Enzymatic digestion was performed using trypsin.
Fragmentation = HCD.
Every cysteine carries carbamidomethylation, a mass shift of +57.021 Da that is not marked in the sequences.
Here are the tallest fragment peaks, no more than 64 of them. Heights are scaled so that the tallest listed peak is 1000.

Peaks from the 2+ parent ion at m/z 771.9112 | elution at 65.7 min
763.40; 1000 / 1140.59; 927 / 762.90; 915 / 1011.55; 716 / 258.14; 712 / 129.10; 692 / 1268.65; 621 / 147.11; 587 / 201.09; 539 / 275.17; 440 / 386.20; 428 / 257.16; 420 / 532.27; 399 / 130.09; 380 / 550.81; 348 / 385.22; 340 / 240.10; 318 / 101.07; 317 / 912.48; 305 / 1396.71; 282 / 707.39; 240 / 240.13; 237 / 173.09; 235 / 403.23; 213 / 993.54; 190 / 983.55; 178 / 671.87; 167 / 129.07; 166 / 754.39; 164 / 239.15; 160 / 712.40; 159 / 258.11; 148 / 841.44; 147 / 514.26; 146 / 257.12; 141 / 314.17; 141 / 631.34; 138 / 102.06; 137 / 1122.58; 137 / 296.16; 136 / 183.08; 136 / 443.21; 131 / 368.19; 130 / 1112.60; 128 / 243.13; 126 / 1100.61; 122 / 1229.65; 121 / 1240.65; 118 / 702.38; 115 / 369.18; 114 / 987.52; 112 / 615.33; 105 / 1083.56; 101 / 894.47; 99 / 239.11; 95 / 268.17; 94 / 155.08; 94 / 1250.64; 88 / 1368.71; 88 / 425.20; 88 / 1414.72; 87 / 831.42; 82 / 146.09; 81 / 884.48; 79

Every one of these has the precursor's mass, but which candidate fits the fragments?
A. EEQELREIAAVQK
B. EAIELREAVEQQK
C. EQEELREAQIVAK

B (EAIELREAVEQQK). The counts of b and y ions that match are 6 for A, 24 for B and 4 for C.

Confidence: 99%
Annotated peaks: y1+ 147.11; y2+ 275.17; y3+ 403.23; y4+ 532.27; y5+ 631.34; y6+ 702.38; y7+ 831.42; y8+ 987.52; y9+ 1100.61; y9++ 550.81; y10+ 1229.65; y10++ 615.33; y11++ 671.87; y12++ 707.39; b2+ 201.09; b3+ 314.17; b4+ 443.21; b6+ 712.40; b7+ 841.44; b8+ 912.48; b9+ 1011.55; b10+ 1140.59; b11+ 1268.65; b12+ 1396.71; y1-H2O+ 129.10; y1-NH3+ 130.09; y2-H2O+ 257.16; y2-NH3+ 258.14; y3-H2O+ 385.22; y3-NH3+ 386.20; y4-H2O+ 514.26; b2-H2O+ 183.08; b3-H2O+ 296.16; b4-H2O+ 425.20; b8-H2O+ 894.47; b9-H2O+ 993.54; b10-H2O+ 1122.58; b11-H2O+ 1250.64; a1+ 102.06; a2+ 173.09; a8+ 884.48; a9+ 983.55; a10+ 1112.60; a11+ 1240.65; a12+ 1368.71; parent-H2O++ 762.90; parent-NH3++ 763.40; internal EQ-H2O 240.10; internal IE 243.13; internal QQ 257.12; internal EQ 258.11; immonium Q 101.07